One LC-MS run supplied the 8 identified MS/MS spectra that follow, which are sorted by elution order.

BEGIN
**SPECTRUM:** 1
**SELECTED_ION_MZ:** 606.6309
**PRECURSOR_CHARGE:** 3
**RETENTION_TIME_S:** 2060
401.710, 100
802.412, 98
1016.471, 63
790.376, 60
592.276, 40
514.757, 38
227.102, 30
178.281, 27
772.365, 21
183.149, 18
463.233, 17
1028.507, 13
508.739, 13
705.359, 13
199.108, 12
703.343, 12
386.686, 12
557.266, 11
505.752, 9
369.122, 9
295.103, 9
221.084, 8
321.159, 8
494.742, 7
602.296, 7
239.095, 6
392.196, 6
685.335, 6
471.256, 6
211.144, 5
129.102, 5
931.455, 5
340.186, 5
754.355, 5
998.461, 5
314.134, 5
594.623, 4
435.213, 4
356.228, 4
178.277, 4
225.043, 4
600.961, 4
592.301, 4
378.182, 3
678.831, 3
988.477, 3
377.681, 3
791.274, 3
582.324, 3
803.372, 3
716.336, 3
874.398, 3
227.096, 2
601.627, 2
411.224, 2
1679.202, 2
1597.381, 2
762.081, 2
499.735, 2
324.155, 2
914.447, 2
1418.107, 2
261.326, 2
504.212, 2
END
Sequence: KAGVDMTSPEPIEAAC[+71.0371]K
Match confidence: 0.90
Peaks accounted for: y(2) at 321.159, y(3) at 392.196, y(4) at 463.233, y(5) at 592.276, y(6) at 705.359, y(7) at 802.412, y(7)(2+) at 401.710, y(8) at 931.455, y(9) at 1028.507, y(9)(2+) at 514.757, b(4) at 356.228, b(5) at 471.256, b(6) at 602.296, b(7) at 703.343, b(8) at 790.376, b(10) at 1016.471, b(10)(2+) at 508.739, b(11)(2+) at 557.266, y(1)-H2O at 129.102, y(9)-H2O(2+) at 505.752, b(7)-H2O at 685.335, b(8)-H2O at 772.365, b(8)-H2O(2+) at 386.686, b(9)-H2O(2+) at 435.213, b(10)-H2O at 998.461, b(10)-H2O(2+) at 499.735, a(10) at 988.477, internal-PI-CO at 183.149, internal-PE-CO at 199.108, internal-PI at 211.144, internal-PE at 227.102, internal-SPE at 314.134, internal-PEP at 324.155, internal-EPI at 340.186, internal-PIEA at 411.224

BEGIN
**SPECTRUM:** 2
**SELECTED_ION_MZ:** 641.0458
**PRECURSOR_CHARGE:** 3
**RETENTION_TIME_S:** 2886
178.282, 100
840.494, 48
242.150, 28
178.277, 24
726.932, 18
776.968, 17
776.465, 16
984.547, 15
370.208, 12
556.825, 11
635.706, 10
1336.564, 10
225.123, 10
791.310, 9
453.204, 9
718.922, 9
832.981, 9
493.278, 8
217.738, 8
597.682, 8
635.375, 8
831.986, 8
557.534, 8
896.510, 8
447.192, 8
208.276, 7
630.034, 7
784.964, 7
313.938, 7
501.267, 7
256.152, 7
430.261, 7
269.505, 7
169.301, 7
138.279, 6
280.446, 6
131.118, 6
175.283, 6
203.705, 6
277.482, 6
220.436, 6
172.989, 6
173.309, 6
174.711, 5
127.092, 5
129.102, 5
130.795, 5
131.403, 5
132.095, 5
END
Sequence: LQQVQVLKPQLTQELR
Match confidence: 0.90
Peaks accounted for: y(8) at 984.547, y(9)(2+) at 556.825, y(12)(2+) at 726.932, y(13)(2+) at 776.465, y(14)(2+) at 840.494, b(2) at 242.150, b(3) at 370.208, y(14)-NH3(2+) at 831.986, b(2)-NH3 at 225.123, precursor-NH3(3+) at 635.375, precursor-NH3(3+)+i at 635.706, y(13)(2+)+i at 776.968

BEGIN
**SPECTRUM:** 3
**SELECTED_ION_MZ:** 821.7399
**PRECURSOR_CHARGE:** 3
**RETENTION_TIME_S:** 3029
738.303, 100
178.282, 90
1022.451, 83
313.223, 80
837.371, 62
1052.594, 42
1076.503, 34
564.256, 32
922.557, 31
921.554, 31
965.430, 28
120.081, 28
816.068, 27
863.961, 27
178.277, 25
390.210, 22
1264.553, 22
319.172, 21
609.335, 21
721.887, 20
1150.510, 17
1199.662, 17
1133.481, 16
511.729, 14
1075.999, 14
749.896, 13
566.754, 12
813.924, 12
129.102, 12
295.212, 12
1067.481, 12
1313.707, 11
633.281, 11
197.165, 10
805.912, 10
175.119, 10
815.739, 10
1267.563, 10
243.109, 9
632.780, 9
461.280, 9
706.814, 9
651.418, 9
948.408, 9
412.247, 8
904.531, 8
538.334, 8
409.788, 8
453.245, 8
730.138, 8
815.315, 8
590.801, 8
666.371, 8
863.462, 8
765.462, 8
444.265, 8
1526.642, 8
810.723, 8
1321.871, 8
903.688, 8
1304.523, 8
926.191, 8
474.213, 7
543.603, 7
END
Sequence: KAIPGALNGVMFNQGQVC[+71.0371]C[+71.0371]AGSR
Match confidence: 0.90
Peaks accounted for: y(1) at 175.119, y(3) at 319.172, y(4) at 390.210, y(5) at 564.256, y(6) at 738.303, y(7) at 837.371, y(8) at 965.430, y(9) at 1022.451, y(9)(2+) at 511.729, y(10) at 1150.510, y(11) at 1264.553, y(11)(2+) at 632.780, y(20)(2+) at 1075.999, b(3) at 313.223, b(6) at 538.334, b(7) at 651.418, b(8) at 765.462, b(10) at 921.554, b(10)(2+) at 461.280, b(11) at 1052.594, b(12) at 1199.662, b(13) at 1313.707, b(15)(2+) at 749.896, b(16)(2+) at 813.924, b(17)(2+) at 863.462, y(8)-NH3 at 948.408, y(8)-H2O(2+) at 474.213, y(10)-NH3 at 1133.481, y(10)-H2O(2+) at 566.754, y(20)-NH3(2+) at 1067.481, b(3)-H2O at 295.212, b(10)-NH3 at 904.531, precursor-H2O(3+) at 815.739, precursor-NH3(3+) at 816.068, internal-NQ at 243.109, internal-PGALN at 453.245, immonium F at 120.081, y(11)(2+)+i at 633.281, b(10)+i at 922.557, y(20)(2+)+i at 1076.503

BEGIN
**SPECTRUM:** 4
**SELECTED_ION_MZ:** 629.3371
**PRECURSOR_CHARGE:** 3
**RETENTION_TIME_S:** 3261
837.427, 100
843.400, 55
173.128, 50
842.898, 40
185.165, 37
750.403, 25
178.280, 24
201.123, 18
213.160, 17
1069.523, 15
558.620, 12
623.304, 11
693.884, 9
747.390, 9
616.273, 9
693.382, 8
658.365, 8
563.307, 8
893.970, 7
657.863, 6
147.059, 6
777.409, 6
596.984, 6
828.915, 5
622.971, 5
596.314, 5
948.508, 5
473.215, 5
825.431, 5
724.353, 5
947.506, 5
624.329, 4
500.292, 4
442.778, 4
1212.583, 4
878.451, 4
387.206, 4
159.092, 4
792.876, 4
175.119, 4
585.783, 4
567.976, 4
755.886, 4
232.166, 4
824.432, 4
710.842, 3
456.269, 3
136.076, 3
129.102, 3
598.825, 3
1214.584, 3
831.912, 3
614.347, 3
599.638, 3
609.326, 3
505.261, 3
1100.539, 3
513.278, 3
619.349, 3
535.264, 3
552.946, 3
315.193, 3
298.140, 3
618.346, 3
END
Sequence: VIC[+71.0371]NASVEDRVPPFLR
Match confidence: 0.90
Peaks accounted for: y(1) at 175.119, y(5)(2+) at 315.193, y(7)(2+) at 442.778, y(8)(2+) at 500.292, y(10)(2+) at 614.347, y(11)(2+) at 657.863, y(12)(2+) at 693.382, y(13)(2+) at 750.403, y(14)(2+) at 837.427, y(14)(3+) at 558.620, y(15)(2+) at 893.970, y(15)(3+) at 596.314, b(2) at 213.160, b(3) at 387.206, y(14)-NH3(2+) at 828.915, a(2) at 185.165, internal-IC[+71.0371]NA at 473.215, y(11)(2+)+i at 658.365, y(12)(2+)+i at 693.884

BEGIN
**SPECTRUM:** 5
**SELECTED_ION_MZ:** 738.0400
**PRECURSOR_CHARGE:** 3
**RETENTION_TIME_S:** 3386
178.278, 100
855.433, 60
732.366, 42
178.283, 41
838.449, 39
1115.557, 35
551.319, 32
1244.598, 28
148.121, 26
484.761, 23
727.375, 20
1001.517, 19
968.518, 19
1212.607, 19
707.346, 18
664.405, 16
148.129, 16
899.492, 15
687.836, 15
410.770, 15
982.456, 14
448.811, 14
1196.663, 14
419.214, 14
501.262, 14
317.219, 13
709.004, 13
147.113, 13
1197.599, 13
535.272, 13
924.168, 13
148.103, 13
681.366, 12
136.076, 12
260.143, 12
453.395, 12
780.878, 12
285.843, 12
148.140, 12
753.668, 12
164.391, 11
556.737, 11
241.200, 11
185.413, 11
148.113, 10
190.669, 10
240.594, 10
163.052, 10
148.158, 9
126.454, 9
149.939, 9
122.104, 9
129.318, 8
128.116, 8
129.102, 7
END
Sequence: VREQVDQLENYC[+71.0371]IAYGIK
Match confidence: 0.90
Peaks accounted for: y(1) at 147.113, y(3) at 317.219, y(5) at 551.319, y(6) at 664.405, y(7) at 838.449, y(8) at 1001.517, y(8)(2+) at 501.262, y(9) at 1115.557, y(10) at 1244.598, b(6) at 727.375, b(7) at 855.433, b(8) at 968.518, b(8)(2+) at 484.761, b(11)(2+) at 687.836, y(1)-H2O at 129.102, b(7)-H2O(2+) at 419.214, precursor-NH3(3+) at 732.366, immonium Y at 136.076

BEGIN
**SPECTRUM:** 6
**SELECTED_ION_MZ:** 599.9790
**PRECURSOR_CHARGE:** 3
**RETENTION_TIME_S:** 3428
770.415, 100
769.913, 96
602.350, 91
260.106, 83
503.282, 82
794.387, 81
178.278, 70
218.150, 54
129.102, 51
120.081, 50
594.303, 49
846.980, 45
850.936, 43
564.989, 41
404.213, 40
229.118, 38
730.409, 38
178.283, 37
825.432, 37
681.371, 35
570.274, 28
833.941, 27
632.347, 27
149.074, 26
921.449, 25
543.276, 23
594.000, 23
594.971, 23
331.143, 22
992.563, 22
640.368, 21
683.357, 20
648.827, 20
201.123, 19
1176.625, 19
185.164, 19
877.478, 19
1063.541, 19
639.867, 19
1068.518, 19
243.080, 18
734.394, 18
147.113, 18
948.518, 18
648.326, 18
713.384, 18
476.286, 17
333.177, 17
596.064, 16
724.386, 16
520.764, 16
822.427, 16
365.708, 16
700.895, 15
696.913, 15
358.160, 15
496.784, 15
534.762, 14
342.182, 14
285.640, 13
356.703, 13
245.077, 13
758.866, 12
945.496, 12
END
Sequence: MQAYKLDAFQVVADAK
Match confidence: 0.99
Peaks accounted for: y(1) at 147.113, y(2) at 218.150, y(3) at 333.177, y(4) at 404.213, y(5) at 503.282, y(6) at 602.350, y(7) at 730.409, y(7)(2+) at 365.708, y(8) at 877.478, y(9) at 948.518, y(10) at 1063.541, y(11) at 1176.625, y(13)(2+) at 734.394, y(14)(2+) at 769.913, y(15)(2+) at 833.941, b(2) at 260.106, b(3) at 331.143, b(8) at 921.449, b(9) at 1068.518, b(9)(2+) at 534.762, b(11)(2+) at 648.326, y(1)-H2O at 129.102, y(2)-NH3 at 201.123, y(7)-NH3 at 713.384, y(7)-H2O(2+) at 356.703, y(15)-NH3(2+) at 825.432, b(2)-NH3 at 243.080, precursor-NH3(3+) at 594.303, internal-LD at 229.118, internal-AYKL at 476.286, immonium F at 120.081, b(11)(2+)+i at 648.827, y(14)(2+)+i at 770.415

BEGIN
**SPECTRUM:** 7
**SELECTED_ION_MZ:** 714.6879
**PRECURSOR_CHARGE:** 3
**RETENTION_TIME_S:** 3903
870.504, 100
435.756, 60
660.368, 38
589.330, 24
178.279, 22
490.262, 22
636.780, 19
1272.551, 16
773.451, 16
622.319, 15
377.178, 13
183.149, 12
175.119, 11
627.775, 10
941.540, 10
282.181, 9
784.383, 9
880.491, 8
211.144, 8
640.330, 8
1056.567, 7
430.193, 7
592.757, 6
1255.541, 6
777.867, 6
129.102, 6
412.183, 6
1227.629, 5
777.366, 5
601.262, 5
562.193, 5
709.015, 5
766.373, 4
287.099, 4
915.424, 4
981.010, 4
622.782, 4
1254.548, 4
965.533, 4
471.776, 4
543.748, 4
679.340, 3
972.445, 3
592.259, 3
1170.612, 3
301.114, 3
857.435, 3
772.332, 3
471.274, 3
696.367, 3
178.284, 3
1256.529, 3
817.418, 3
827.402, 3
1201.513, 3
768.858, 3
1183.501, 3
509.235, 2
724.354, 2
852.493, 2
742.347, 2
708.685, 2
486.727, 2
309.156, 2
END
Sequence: EGKDPLGSMGNDAPLAVLSDR
Match confidence: 0.99
Peaks accounted for: y(1) at 175.119, y(3) at 377.178, y(4) at 490.262, y(5) at 589.330, y(6) at 660.368, y(7) at 773.451, y(8) at 870.504, y(8)(2+) at 435.756, y(9) at 941.540, y(9)(2+) at 471.274, y(10) at 1056.567, y(11) at 1170.612, y(12) at 1227.629, b(4) at 430.193, b(6) at 640.330, b(8) at 784.383, b(9) at 915.424, b(10) at 972.445, b(10)(2+) at 486.727, b(11)(2+) at 543.748, b(12) at 1201.513, b(12)(2+) at 601.262, b(13) at 1272.551, b(13)(2+) at 636.780, b(16)(2+) at 777.366, y(8)-H2O at 852.493, b(4)-H2O at 412.183, b(5)-H2O at 509.235, b(6)-H2O at 622.319, b(7)-H2O at 679.340, b(8)-H2O at 766.373, b(12)-H2O at 1183.501, b(12)-H2O(2+) at 592.259, b(13)-H2O at 1254.548, b(13)-H2O(2+) at 627.775, b(16)-NH3(2+) at 768.858, precursor-H2O(3+) at 708.685, precursor-NH3(3+) at 709.015, internal-PL-CO at 183.149, internal-PL at 211.144, internal-APL at 282.181, internal-GND at 287.099, internal-NDA at 301.114, y(9)(2+)+i at 471.776, b(16)(2+)+i at 777.867

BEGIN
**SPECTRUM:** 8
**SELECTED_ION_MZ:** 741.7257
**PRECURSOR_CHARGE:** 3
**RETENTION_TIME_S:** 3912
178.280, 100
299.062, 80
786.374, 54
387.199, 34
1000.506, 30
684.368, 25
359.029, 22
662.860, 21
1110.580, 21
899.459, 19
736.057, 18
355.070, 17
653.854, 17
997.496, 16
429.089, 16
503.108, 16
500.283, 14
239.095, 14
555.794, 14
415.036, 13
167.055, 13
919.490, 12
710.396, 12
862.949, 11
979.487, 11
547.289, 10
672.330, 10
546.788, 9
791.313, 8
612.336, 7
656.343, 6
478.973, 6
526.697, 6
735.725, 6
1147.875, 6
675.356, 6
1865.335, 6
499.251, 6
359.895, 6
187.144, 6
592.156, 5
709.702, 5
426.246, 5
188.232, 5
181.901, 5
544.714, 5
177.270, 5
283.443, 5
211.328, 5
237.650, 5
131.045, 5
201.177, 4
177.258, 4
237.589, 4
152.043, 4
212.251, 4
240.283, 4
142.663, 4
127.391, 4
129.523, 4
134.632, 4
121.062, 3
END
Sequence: LRDEVAPDTLLTINGDIPDR
Match confidence: 0.90
Peaks accounted for: y(3) at 387.199, y(4) at 500.283, y(6) at 672.330, y(7) at 786.374, y(8) at 899.459, y(9) at 1000.506, b(6) at 684.368, b(9) at 997.496, b(9)(2+) at 499.251, b(10) at 1110.580, b(10)(2+) at 555.794, b(11)(2+) at 612.336, b(12)(2+) at 662.860, b(9)-H2O at 979.487, b(10)-H2O(2+) at 546.788, b(12)-H2O(2+) at 653.854, b(13)-H2O(2+) at 710.396, precursor-H2O(3+) at 735.725, precursor-NH3(3+) at 736.057, b(10)-H2O(2+)+i at 547.289

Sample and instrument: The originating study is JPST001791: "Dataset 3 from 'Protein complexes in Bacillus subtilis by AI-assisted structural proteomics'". Sample: Bacillus subtilis subsp. subtilis str. 168. Proteolytic enzyme: trypsin. Instrument | Orbitrap Fusion Lumos.